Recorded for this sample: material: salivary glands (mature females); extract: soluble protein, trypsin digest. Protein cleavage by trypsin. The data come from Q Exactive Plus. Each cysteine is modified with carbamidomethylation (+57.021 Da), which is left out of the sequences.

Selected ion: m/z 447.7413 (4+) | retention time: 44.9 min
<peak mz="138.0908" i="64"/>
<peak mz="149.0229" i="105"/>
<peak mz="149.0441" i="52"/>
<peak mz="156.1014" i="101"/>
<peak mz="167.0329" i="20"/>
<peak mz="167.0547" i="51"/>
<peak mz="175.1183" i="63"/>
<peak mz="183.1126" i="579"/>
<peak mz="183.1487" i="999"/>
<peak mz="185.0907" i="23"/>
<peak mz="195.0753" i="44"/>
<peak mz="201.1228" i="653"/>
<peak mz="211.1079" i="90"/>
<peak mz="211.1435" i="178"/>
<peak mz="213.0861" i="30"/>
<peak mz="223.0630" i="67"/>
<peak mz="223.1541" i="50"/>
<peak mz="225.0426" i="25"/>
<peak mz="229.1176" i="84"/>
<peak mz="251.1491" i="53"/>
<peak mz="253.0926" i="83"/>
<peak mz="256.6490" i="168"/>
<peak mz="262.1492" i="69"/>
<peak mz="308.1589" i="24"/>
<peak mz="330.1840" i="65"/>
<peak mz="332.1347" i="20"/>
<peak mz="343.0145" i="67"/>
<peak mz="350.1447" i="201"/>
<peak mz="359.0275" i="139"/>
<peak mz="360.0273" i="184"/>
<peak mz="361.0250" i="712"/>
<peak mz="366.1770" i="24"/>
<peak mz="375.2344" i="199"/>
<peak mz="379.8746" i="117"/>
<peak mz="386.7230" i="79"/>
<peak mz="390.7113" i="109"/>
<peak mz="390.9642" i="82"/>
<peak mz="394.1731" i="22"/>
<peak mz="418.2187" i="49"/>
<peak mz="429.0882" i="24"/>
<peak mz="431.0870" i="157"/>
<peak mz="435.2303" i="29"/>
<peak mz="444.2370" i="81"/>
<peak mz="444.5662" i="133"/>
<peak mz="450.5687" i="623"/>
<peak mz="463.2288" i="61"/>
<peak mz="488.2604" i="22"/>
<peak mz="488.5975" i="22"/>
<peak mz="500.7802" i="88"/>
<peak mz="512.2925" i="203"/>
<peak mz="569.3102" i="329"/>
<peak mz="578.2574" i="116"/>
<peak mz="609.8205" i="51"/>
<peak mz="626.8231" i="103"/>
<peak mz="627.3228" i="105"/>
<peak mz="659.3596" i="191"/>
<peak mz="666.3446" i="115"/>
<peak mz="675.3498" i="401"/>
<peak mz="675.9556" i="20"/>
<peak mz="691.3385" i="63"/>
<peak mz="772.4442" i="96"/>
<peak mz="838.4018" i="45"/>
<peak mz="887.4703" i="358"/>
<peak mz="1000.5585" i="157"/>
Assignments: 183.15 is int PI-28 | 201.12 is a2 | 450.57 is y11^3 | 675.35 is y11^2 | 887.47 is y7 | 569.31 is y9^2 | 512.29 is y4 | 350.14 is int PDH | 375.23 is y3 | 659.36 is y5 | 211.14 is int PI | 256.65 is y4^2 | 1000.56 is y8 | 379.87 is y9^3 | 578.26 is int PDHID | 666.34 is y11-18^2 | 390.71 is y13^4 | 627.32 is y10^2 M+1 | 626.82 is y10^2 | 772.44 is y6 | 211.11 is b2-18 | 500.78 is y8^2 | 229.12 is b2 | 253.09 is int DH | 390.96 is y13^4 M+1 | 444.24 is y7^2 | 386.72 is y6^2 | 262.15 is y2 | 330.18 is y5^2 | 691.34 is int PDHIDI | 175.12 is y1 | 463.23 is int IPDH | 251.15 is int HI | 223.15 is int HI-28 | 418.22 is y10^3 | 213.09 is int PD | 435.23 is y7-18^2 | 366.18 is int DHI | 308.16 is b3-18 | 185.09 is int PD-28 | 488.60 is y12^3 M+1 | 488.26 is y12^3
Putative IDs:
* EVPIPDHIDIFHLSR 99%
PTMs: none; Share of listed intensity explained: 71%; Bond coverage: 13 of 14